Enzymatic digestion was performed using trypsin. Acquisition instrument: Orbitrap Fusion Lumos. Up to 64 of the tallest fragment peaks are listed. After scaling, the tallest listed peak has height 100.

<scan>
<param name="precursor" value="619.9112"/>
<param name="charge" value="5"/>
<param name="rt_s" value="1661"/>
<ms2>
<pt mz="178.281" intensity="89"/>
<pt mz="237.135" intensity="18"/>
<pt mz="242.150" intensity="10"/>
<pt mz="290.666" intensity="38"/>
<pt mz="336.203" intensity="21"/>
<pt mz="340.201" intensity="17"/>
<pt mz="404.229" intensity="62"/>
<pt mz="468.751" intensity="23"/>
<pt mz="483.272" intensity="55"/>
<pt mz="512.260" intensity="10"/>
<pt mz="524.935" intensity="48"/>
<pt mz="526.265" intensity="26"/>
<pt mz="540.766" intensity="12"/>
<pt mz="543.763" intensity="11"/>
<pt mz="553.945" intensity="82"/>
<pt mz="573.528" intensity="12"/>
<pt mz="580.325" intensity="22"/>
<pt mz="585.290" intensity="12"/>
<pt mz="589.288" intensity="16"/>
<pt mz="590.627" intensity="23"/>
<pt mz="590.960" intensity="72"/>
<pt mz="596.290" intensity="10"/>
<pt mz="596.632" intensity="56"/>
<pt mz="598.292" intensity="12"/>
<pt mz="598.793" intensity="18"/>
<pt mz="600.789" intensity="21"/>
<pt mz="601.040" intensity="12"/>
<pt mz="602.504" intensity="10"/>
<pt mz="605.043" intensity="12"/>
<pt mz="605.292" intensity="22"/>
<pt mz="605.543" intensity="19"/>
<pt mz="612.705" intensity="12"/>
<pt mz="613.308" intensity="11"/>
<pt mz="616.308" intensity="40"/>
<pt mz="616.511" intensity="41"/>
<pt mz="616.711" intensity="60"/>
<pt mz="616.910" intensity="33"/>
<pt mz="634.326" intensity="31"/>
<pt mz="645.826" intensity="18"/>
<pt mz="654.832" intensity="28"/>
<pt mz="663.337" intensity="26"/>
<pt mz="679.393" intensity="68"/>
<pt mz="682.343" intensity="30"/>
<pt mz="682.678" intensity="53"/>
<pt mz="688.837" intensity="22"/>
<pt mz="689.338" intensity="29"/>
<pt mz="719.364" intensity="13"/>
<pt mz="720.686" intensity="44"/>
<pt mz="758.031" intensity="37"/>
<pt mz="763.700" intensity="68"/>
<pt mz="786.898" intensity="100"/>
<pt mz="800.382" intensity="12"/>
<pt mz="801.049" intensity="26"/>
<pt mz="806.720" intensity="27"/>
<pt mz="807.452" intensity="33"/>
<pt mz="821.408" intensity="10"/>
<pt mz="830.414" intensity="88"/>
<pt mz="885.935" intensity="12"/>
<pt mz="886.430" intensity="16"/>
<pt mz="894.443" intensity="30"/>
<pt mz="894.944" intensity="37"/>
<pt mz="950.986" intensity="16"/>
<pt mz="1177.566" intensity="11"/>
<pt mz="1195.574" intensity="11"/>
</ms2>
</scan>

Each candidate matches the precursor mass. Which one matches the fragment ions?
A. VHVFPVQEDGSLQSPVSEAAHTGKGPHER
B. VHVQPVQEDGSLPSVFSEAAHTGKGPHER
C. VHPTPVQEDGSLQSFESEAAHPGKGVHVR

A fits best.

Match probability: 99%
Assigned peaks:
- 688.837: y(13)²⁺
- 786.898: y(15)²⁺
- 524.935: y(15)³⁺
- 830.414: y(16)²⁺
- 553.945: y(16)³⁺
- 894.443: y(17)²⁺
- 596.632: y(17)³⁺
- 950.986: y(18)²⁺
- 634.326: y(18)³⁺
- 663.337: y(19)³⁺
- 682.343: y(20)³⁺
- 720.686: y(21)³⁺
- 763.700: y(22)³⁺
- 237.135: b(2)
- 336.203: b(3)
- 483.272: b(4)
- 580.325: b(5)
- 290.666: b(5)²⁺
- 679.393: b(6)
- 340.201: b(6)²⁺
- 807.452: b(7)
- 404.229: b(7)²⁺
- 468.751: b(8)²⁺
- 526.265: b(9)²⁺
- 1195.574: b(11)
- 598.292: b(11)²⁺
- 654.832: b(12)²⁺
- 821.408: y(16)-H2O²⁺
- 885.935: y(17)-NH3²⁺
- 1177.566: b(11)-H2O
- 589.288: b(11)-H2O²⁺
- 645.826: b(12)-H2O²⁺
- 894.944: b(17)-H2O²⁺
- 616.308: p-H2O⁵⁺
- 616.511: p-NH3⁵⁺
- 242.150: int(LQ)
- 616.711: p-NH3⁵⁺ iso1
- 616.910: p-NH3⁵⁺ iso2
- 682.678: y(20)³⁺ iso1
- 689.338: y(13)²⁺ iso1
- 886.430: y(17)-NH3²⁺ iso1